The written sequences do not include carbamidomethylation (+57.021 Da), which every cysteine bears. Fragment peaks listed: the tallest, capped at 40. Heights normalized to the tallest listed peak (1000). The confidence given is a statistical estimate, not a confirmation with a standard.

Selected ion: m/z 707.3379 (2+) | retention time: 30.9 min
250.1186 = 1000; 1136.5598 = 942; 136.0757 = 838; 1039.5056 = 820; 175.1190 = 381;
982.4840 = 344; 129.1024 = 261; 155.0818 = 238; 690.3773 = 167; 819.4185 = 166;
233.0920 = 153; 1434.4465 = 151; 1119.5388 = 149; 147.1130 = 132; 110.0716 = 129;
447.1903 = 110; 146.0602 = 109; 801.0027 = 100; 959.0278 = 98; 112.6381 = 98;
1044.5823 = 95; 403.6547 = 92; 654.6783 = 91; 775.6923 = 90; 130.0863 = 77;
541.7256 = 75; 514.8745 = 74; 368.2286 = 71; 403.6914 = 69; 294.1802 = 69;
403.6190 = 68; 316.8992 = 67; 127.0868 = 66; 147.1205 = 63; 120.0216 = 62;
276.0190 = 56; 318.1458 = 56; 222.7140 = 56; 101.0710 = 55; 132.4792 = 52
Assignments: 147.1130: y1, 690.3773: y6, 819.4185: y7, 982.4840: y8, 1039.5056: y9, 1136.5598: y10, 129.1024: y1-H2O, 130.0863: y1-NH3, 1119.5388: y10-NH3, 250.1186: a2, 127.0868: int. PG-CO, 155.0818: int. PG, 318.1458: int. YPG, 447.1903: int. PGYE, 101.0710: Q immonium, 136.0757: Y immonium
Proposed sequence: NYPGYEQNSTIK - 99%
Molecular formula: C62H92N16O22; Precursor error: +2.9 ppm; Explained intensity: 70%; Cleavages seen: 6 of 11; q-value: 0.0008; Protein: Putative vesicular acetylcholine transporter (G4VPT0); Organism: Schistosoma mansoni

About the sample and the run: The sample material stems from Schistosoma mansoni. Experimental condition: material: esophageal fragment; time: adult, 45 days after mouse infection. Proteins were digested with trypsin.